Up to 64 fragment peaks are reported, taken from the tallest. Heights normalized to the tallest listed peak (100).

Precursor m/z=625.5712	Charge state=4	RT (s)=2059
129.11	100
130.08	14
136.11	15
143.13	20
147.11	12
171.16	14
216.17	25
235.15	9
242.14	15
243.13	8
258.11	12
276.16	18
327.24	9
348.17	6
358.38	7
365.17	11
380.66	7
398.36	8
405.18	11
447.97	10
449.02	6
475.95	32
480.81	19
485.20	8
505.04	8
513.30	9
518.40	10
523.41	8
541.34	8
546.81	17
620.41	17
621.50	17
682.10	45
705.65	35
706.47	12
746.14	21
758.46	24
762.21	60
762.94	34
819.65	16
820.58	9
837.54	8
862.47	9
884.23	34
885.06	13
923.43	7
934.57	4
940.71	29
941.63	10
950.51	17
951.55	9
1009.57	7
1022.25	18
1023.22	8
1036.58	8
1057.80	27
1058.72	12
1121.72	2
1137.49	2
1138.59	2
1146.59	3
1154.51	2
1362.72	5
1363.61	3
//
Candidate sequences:
  SKGIAYIEFKSEADAEKNLEEK, 0.99
Modified residues: none
Chemical formula: C110H175N27O39
Theoretical neutral mass: 2498.2540 Da
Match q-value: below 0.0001
Precursor neutral mass: 2498.256 Da
Residues the ladder does not order: S1-K2, G3-I4, S11-E12, A15-E16
Labelled peaks: 129.11: y1-H2O, 762.21: y20+++, 682.10: y12++, 705.65: y18+++, 884.23: y15++, 475.95: b13+++, 940.71: y16++, 1057.80: y18++, 216.17: b2, 746.14: y13++, 480.81: y8++, 276.16: y2, 1022.25: y17++, 546.81: y14+++, 620.41: b6, 819.65: y14++, 136.11: imm. Y, 147.11: y1, 258.11: y2-H2O, 405.18: y3, 518.40: y4, 862.47: b8, 1009.57: b9, 380.66: y6++, 1362.72: y12, 934.57: b17++, 1363.61: y12 M+1, 1146.59: y10, 1137.49: b10, 1138.59: b10 M+1

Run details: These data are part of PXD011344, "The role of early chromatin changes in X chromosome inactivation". Sampled organism(s): Mus musculus. Sample conditions: strain: TX1072 female embryonic stem cell line or derived clone; material: embryonic stem cell nuclear extract; extract: anti-FLAG immunoprecipitation, on-bead digest. The proteins underwent trypsin digestion. Fragmentation was carried out by HCD, with Orbitrap Fusion as the instrument. Fragment m/z values are accurate only to about 0.5.